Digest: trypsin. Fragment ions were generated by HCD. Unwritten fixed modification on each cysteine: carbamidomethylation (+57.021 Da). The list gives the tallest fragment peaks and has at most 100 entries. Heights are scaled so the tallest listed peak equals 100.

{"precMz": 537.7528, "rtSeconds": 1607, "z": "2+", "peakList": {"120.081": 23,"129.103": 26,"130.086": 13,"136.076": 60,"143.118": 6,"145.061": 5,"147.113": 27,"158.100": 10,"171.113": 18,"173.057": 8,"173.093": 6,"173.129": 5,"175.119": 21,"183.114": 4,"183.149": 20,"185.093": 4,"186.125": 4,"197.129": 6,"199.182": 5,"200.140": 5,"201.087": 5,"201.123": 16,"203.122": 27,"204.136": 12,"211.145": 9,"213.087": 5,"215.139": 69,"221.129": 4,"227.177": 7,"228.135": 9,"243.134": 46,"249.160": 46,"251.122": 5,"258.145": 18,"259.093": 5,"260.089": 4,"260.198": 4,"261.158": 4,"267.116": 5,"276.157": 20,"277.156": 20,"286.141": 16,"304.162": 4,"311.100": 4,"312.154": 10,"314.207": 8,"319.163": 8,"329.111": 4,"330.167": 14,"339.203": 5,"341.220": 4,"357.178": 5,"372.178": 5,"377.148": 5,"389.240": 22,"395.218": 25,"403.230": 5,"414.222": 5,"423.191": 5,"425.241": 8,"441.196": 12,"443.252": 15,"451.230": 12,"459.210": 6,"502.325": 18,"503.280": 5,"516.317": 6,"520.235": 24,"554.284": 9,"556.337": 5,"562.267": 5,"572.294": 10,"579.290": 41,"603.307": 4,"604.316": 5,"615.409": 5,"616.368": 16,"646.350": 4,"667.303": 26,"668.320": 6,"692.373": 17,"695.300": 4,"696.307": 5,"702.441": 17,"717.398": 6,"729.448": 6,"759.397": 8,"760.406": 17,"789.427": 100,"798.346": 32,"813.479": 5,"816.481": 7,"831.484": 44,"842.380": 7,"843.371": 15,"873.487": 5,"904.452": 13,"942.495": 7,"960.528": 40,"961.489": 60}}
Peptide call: LYMFGGSN[Deamidated]GK
Match probability: 0.80
Observed mass: 1073.491 Da
Ions assigned: imm F 120.08, y1-18 129.10, y1-17 130.09, imm Y 136.08, y1 147.11, y2-18 186.13, y2 204.14, a2 249.16, internal-GSN[Deamidated] 260.09, b2 277.16, y3 319.16, y6 520.24, y7 667.30, y8 798.35